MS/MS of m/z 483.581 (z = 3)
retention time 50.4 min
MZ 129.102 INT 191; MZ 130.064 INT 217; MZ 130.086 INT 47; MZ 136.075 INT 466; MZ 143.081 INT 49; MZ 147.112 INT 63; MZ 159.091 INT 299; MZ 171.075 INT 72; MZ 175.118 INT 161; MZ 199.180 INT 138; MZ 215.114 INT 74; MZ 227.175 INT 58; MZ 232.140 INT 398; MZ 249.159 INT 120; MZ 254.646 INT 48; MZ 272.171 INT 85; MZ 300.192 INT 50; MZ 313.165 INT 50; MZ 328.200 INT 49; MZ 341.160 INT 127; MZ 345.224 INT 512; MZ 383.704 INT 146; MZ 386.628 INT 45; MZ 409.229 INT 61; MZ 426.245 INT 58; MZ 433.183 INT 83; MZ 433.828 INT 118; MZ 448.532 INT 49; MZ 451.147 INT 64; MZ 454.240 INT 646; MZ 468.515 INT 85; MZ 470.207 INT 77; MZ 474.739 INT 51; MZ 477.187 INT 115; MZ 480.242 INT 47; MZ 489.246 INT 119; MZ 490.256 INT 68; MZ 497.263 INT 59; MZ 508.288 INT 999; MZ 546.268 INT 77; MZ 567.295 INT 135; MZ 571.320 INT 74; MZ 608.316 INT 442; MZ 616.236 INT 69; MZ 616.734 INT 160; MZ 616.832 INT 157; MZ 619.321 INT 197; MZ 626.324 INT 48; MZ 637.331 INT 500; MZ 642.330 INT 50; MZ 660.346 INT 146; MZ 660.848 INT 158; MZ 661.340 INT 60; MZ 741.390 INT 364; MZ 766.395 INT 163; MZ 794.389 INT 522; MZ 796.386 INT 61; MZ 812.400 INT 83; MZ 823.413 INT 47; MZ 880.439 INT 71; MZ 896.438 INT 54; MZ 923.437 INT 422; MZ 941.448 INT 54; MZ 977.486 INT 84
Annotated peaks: Y immonium 136.075, W immonium 159.091, y(1) 175.118, y(2)-NH3 215.114, y(2) 232.140, y(4) 2+ 254.646, y(3)-NH3 328.200, internal PGW 341.160, y(3) 345.224, b(4)-H2O 454.240, internal PGWE 470.207, y(8)-H2O 2+ 480.242, y(8) 2+ 489.246, internal RPGW 497.263, y(4) 508.288, y(9) 2+ 567.295, b(6)-H2O 608.316, y(10) 2+ 616.832, y(5)-H2O 619.321, b(6) 626.324, y(5) 637.331, y(11) 2+ 660.346, y(11) 2+ iso1 660.848, b(7)-H2O 794.389, b(7) 812.400, y(6) 823.413, y(7) 880.439, b(8)-H2O 923.437, b(8) 941.448, y(8) 977.486
Proposed sequence: ESVRPGWEYIGR
Confidence: 99%
Formula: C65H97N19O19
Theoretical neutral mass: 1447.7208 Da
Share of listed intensity explained: 69%
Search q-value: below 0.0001
Order not fixed by the main ion series: none

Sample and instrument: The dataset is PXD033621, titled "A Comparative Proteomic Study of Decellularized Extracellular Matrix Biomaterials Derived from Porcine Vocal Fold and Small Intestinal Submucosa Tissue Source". Derived from Sus scrofa. The study compares the proteomes of decellularized extracellular matrix (dECM) biomaterials from two porcine tissue sources. Native vocal fold tissue, vocal fold dECM, and a commercial small intestinal submucosa dECM were each analysed in six runs. The sample: material: vocal fold; treatment: native (not decellularized). The digest was prepared with trypsin. Instrument = Orbitrap Fusion.